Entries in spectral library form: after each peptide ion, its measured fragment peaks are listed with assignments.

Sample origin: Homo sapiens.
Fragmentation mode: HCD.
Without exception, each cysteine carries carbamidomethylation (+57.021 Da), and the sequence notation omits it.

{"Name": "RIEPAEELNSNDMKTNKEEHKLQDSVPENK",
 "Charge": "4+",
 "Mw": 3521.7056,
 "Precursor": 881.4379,
 "ms2": {"129.102": [44, "y1-H2O"], "147.077": 10, "147.113": [18, "y1"], "175.119": 12, "261.156": [42, "y2"], "303.180": 11, "341.147": [10, "int. PEN"], "399.236": [21, "b3"], "470.223": [16, "y4-NH3"], "487.252": [87, "y4"], "579.314": [11, "y10++"], "647.839": [14, "y11++"], "673.351": [17, "y6"], "696.371": [20, "b6"], "719.033": [14, "y18+++"], "719.368": [21, "y18+++ 13C"], "788.373": [10, "y7"], "789.379": [12, "b20+++"], "790.038": 13, "795.418": 36, "796.402": 14, "805.908": 17, "825.410": [44, "b7"], "832.073": [25, "b21+++"], "832.381": 33, "832.737": 34, "869.779": 16, "870.083": 18, "870.449": 17, "872.910": 14, "873.174": 12, "876.938": [17, "p-H2O++++"], "877.188": [58, "p-NH3++++"], "877.427": 100, "877.676": 80, "883.376": 12, "900.427": 10, "912.784": 11, "916.437": [11, "y8"], "938.494": [18, "b8"], "940.518": 13, "948.477": [19, "y16++"], "950.796": [17, "b24+++"], "970.568": 19, "1001.814": 11, "1003.829": 10, "1006.818": 12, "1007.159": 32, "1008.514": 20, "1012.836": [58, "b26+++"], "1029.519": [27, "y9"], "1042.497": 10, "1052.530": [14, "b9"], "1088.195": [20, "b28+++"], "1115.528": 17, "1117.495": 10, "1126.542": [23, "y19-H2O++"], "1135.544": [10, "y19++"], "1183.553": [11, "b20++"], "1184.547": 13, "1236.595": [12, "b11-NH3"], "1251.714": 30, "1368.621": [14, "b12"], "1369.648": 15}}
How sure: 99%

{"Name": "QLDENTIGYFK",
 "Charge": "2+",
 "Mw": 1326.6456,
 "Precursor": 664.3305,
 "ms2": {"120.081": [40, "imm(F)"], "129.066": 16, "129.103": [41, "y1-H2O"], "130.086": [23, "y1-NH3"], "136.076": [34, "imm(Y)"], "141.066": 11, "147.113": [41, "y1"], "152.107": 4, "159.077": 11, "169.134": 13, "175.119": 4, "181.061": 9, "183.113": 8, "185.056": 13, "187.071": 10, "193.097": 11, "196.145": 55, "197.129": 74, "202.082": 5, "214.155": [32, "a2"], "216.098": [10, "int. NT"], "217.082": [11, "int. DE-CO"], "224.140": [19, "b2-H2O"], "225.124": [30, "b2-NH3"], "226.082": [5, "int. EN-H2O"], "227.066": [5, "int. DE-H2O"], "242.150": [5, "b2"], "244.094": [9, "int. EN"], "245.077": [28, "int. DE"], "276.170": [14, "y2-H2O"], "283.143": 7, "294.181": [72, "y2"], "327.130": 27, "334.176": [5, "int. IGY"], "339.167": [25, "b3-H2O"], "340.151": [12, "b3-NH3"], "341.109": 8, "395.194": 5, "431.148": 8, "457.245": [19, "y3"], "468.212": [9, "b4-H2O"], "514.266": [100, "y4"], "582.254": [10, "b5-H2O"], "627.353": [28, "y5"], "628.347": 4, "655.320": [23, "p-H2O++"], "666.273": 20, "671.421": 4, "683.300": [14, "b6-H2O"], "684.286": [15, "b6-NH3"], "728.397": [23, "y6"], "742.463": 11, "795.388": 9, "799.518": 18, "825.416": [10, "y7-NH3"], "842.440": [23, "y7"], "853.403": [35, "b8-H2O"], "870.553": 25, "971.485": [14, "y8"], "972.472": 5, "988.479": 10, "1016.461": [16, "b9-H2O"], "1017.484": 8, "1086.512": [23, "y9"]}}
How sure: 99%